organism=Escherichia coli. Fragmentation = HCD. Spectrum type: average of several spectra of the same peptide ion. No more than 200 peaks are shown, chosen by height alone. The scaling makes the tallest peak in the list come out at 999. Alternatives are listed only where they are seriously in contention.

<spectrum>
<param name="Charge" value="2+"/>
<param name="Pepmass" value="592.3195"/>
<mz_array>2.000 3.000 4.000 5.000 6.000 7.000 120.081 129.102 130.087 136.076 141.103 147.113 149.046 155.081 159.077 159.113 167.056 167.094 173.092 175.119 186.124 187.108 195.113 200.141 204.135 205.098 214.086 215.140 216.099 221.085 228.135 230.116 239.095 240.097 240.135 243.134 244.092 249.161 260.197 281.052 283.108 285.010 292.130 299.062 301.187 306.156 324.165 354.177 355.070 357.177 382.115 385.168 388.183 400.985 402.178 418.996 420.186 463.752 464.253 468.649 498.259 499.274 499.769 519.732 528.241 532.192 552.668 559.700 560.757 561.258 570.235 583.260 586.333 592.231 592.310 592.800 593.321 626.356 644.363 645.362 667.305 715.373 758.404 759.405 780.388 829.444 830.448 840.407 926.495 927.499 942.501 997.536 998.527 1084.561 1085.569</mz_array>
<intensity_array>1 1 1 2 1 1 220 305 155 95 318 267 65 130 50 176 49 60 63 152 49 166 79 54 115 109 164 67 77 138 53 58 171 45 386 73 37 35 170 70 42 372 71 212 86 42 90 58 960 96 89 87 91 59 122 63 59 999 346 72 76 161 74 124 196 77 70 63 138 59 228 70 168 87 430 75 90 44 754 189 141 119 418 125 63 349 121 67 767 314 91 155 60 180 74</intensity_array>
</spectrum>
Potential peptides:
* VSAPANPSAELK (prob. 0.99)
Modified residues: none
Elemental formula: C51H86N14O18
Theoretical neutral mass: 1182.6245 Da
Share of listed intensity explained: 50%
Bonds covered: 8 of 11
Source protein: Penicillin-binding protein activator LpoA (lpoA, P45464)
Protein's organism: Escherichia coli
Fragment assignments:
129.102	y1-H2O
130.087	y1-NH3
147.113	y1
159.077	int. SA
159.113	a2
187.108	b2
215.140	int. EL-CO
240.135	b3-H2O
243.134	int. EL
260.197	y2
354.177	int. APAN
385.168	int. PSAE
463.752	y9²⁺
464.253	y9²⁺ iso1
498.259	int. PSAEL
499.274	y10²⁺
499.769	y10²⁺ iso1
626.356	y6-H2O
644.363	y6
645.362	y6 iso1
758.404	y7
759.405	y7 iso1
829.444	y8
830.448	y8 iso1
926.495	y9
927.499	y9 iso1
997.536	y10
998.527	y10 iso1
1084.561	y11
1085.569	y11 iso1